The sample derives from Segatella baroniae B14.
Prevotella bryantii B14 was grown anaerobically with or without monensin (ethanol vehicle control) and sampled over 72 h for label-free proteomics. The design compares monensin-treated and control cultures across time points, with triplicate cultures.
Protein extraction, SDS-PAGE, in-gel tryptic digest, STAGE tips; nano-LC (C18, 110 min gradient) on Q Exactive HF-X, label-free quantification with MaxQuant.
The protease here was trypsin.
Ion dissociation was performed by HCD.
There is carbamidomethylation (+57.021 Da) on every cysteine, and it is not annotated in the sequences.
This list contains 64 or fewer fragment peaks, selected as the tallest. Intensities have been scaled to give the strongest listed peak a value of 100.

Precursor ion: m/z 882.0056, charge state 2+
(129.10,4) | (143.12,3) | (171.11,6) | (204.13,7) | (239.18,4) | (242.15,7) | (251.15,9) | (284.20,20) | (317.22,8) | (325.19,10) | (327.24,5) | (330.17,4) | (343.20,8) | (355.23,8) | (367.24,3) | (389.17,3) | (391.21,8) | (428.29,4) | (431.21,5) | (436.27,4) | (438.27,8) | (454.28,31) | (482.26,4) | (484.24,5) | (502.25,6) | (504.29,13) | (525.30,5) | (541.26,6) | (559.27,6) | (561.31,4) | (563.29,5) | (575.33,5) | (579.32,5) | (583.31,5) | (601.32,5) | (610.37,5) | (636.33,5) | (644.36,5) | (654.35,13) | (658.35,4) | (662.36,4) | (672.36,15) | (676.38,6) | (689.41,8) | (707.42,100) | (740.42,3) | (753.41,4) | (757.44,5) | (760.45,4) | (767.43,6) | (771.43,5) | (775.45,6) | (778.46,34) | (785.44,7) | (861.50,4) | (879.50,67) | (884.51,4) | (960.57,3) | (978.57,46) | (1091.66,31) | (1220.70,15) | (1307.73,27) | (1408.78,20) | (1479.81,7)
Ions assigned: 204.13 (y2), 317.22 (y3), 454.28 (y4), 610.37 (y6), 707.42 (y7), 778.46 (y8), 879.50 (y9), 978.57 (y10), 1091.66 (y11), 1220.70 (y12), 1307.73 (y13), 1408.78 (y14), 1479.81 (y15), 171.11 (b2), 284.20 (b3), 355.23 (b4), 672.36 (b7), 785.44 (b8), 884.51 (b9), 129.10 (y1-H2O), 436.27 (y4-H2O), 861.50 (y9-H2O), 960.57 (y10-H2O), 438.27 (b5-H2O), 525.30 (b6-H2O), 654.35 (b7-H2O), 767.43 (b8-H2O), 143.12 (a2), 327.24 (a4), 644.36 (a7), 757.44 (a8), 242.15 (GIA internal), 251.15 (HL internal), 325.19 (APGV internal), 330.17 (SEL internal), 343.20 (GIAT internal), 389.17 (ATSE internal), 391.21 (PGVH internal), 431.21 (TSEL internal), 504.29 (PGVHL internal), 561.31 (PGVHLG internal)
Best candidate: LGIATSELVTAPGVHLGK [high, 99%]
Modifications: none
Elemental formula: C79H135N21O24
Theoretical neutral mass: 1761.9989 Da
Explained intensity: 84%
Backbone bonds with an ion: 14 of 17
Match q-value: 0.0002
Source protein: Uncharacterized protein (PBR_1712, D8DV96)
Position in protein: 277-294
Organism: Segatella baroniae